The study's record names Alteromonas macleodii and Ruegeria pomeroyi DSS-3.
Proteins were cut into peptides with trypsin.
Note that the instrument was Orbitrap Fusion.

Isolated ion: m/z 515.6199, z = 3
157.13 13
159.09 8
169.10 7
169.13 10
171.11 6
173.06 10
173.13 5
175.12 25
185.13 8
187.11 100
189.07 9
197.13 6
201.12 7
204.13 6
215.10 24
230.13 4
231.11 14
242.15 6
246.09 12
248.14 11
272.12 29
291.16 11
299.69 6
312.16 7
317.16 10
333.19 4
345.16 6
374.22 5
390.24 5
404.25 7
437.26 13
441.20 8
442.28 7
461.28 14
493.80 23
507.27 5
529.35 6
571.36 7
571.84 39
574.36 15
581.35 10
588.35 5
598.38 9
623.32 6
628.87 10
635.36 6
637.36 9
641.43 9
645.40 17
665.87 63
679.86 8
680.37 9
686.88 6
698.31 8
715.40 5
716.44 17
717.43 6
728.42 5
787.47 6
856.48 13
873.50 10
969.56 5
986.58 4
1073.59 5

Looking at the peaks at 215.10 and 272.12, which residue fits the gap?
The gap equals 57.02 and corresponds to glycine (G), which has a residue mass of 57.02.

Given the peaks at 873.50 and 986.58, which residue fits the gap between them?
The residue matching the gap of 113.08 is leucine or isoleucine (L/I), residue mass 113.08.

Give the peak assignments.
y1+ +R at 175.12, y5+ at 598.38, y5++ at 299.69, y8+ +GAF at 873.50, y8++ at 437.26, y9+ +I at 986.58, y9++ at 493.80, y11++ +GV at 571.84, y12++ +M at 637.36, y13++ +G at 665.87, b2+ +DV at 215.10, b3+ +G at 272.12, y5-NH3+ at 581.35, y6-NH3+ at 728.42, y8-NH3+ at 856.48, y9-NH3+ at 969.56, a2+ at 187.11, IG internal at 171.11, GM internal at 189.07, IGA internal at 242.15, GMG internal at 246.09, VGMG internal at 345.16

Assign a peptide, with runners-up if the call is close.
DVGMGVIGAFPGLRR (high)
Probable second peptide in the scan: QFPVDEIAALASRK (3+, m/z 515.62): y3+ at 390.24, y4+ at 461.28, y5+ at 574.36, y6+ at 645.40, y7+ at 716.44, y10+ at 1073.59